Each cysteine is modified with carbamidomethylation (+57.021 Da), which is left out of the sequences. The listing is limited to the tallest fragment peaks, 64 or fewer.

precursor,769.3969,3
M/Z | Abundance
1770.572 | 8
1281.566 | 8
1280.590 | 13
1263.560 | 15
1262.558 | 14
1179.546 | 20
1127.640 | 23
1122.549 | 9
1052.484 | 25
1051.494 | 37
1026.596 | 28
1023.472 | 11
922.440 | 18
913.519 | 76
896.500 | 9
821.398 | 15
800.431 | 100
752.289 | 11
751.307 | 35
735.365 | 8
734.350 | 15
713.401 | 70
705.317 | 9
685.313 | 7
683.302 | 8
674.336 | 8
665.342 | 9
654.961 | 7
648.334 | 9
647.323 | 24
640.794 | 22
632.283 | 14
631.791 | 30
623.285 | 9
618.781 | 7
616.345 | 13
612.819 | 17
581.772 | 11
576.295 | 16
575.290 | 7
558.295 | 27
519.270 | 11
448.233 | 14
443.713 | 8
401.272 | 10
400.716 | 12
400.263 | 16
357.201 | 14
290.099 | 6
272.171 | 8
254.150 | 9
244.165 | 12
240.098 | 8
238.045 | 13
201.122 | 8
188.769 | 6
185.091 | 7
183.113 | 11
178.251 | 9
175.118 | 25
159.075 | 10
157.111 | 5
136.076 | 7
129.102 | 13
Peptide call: RYQAQSSTEQTLLSPSEKPR (prob. 99%)
Mods: none
Precursor error: +1.1 ppm
Bond coverage: 16 of 19
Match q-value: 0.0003
Source protein: E3 ubiquitin-protein ligase TRIM41 (TRIM41, Q8WV44)
Location: 558-577
Protein's organism: Homo sapiens
Explained peaks: {"y1": 175.118, "y2": 272.171, "y3": 400.263, "y5": 616.345, "y6": 713.401, "y6 2+": 357.201, "y7": 800.431, "y7 2+": 400.716, "y8": 913.519, "y9": 1026.596, "y10": 1127.640, "b3": 448.233, "b4": 519.270, "b5": 647.323, "b6": 734.350, "b7": 821.398, "b8": 922.440, "b9": 1051.494, "b10": 1179.546, "b11": 1280.590, "b11 2+": 640.794, "y1-H2O": 157.111, "y8-NH3": 896.500, "b11-H2O": 1262.558, "b11-NH3": 1263.560, "b11-H2O 2+": 631.791, "b11-NH3 2+": 632.283, "internal-LS-H2O": 183.113, "internal-SP": 185.091, "internal-LS": 201.122, "imm Y": 136.076}

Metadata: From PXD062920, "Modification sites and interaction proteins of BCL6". Sample source (organism): Homo sapiens. Experimental condition: material: BCL6 immunocomplex gel band; extract: BCL6 immunoprecipitation, in-gel trypsin digest; treatment: bait: BCL6. Proteolytic enzyme: trypsin. MS2 spectra: HCD, acquired on Orbitrap Fusion Lumos.